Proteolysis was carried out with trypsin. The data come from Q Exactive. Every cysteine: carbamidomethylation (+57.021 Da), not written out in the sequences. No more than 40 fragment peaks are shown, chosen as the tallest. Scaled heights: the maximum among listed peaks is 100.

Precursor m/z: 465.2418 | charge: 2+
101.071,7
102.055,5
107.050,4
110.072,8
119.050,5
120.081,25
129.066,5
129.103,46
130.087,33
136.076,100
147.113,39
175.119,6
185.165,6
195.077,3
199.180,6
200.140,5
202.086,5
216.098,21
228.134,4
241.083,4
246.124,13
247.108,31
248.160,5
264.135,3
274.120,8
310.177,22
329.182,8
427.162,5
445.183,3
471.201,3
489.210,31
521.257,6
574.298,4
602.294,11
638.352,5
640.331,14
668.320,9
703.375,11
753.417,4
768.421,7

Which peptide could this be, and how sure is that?
* QYTNLYK (prob. 95%)

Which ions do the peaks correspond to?
| m/z | ion |
|---|---|
| 136.076 | immonium Y |
| 129.103 | y1-H2O |
| 147.113 | y1 |
| 130.087 | y1-NH3 |
| 489.210 | b4-H2O |
| 310.177 | y2 |
| 216.098 | internal TN |
| 602.294 | b5-H2O |
| 329.182 | internal TNL |
| 274.120 | b2-H2O |
| 101.071 | a1 |
| 200.140 | internal NL-CO |
| 638.352 | y5 |
| 228.134 | internal NL |
| 264.135 | a2 |

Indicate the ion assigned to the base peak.
The m/z 136.076 peak is immonium Y, meaning the immonium ion of tyrosine.

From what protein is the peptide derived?
Tetratricopeptide repeat protein (FUT82_04095, A0A0B7GWY1, Treponema phagedenis), residues 178 to 184.